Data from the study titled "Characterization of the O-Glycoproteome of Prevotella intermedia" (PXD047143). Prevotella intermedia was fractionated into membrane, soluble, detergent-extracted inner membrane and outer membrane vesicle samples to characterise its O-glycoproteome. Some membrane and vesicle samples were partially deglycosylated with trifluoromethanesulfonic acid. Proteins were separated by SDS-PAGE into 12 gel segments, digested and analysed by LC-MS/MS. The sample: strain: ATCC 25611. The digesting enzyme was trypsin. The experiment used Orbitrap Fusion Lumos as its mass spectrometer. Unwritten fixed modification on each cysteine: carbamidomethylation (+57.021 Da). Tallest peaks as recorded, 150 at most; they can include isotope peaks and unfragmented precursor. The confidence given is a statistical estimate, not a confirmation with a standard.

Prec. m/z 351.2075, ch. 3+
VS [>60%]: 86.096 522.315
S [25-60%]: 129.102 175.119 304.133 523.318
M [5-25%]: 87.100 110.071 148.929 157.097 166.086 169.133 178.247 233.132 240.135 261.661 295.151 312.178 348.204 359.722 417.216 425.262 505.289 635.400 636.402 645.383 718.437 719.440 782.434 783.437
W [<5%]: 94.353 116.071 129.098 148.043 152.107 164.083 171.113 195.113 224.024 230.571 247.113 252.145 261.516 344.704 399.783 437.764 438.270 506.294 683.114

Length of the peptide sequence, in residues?
Number of residues: 9.

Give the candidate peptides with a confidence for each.
IGVM(ox)LPLHR [99%]

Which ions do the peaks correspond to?
imm. L/I (86.096), imm. L/I 13C (87.100), imm. H (110.071), int GV-CO (129.102), int GV (157.097), b(2) (171.113), y(1) (175.119), int VM(ox) (247.113), y(4)++ (261.661), y(2)-NH3 (295.151), int GVM(ox) (304.133), y(2) (312.178), int PLH (348.204), b(4) (417.216), y(3) (425.262), y(4)-NH3 (505.289), y(4)-NH3 13C (506.294), y(4) (522.315), y(4) 13C (523.318), y(5) (635.400), y(5) 13C (636.402), y(6)-CH4SO (718.437), y(6)-CH4SO 13C (719.440), y(6) (782.434)

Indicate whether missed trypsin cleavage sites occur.
Missed cleavages: none.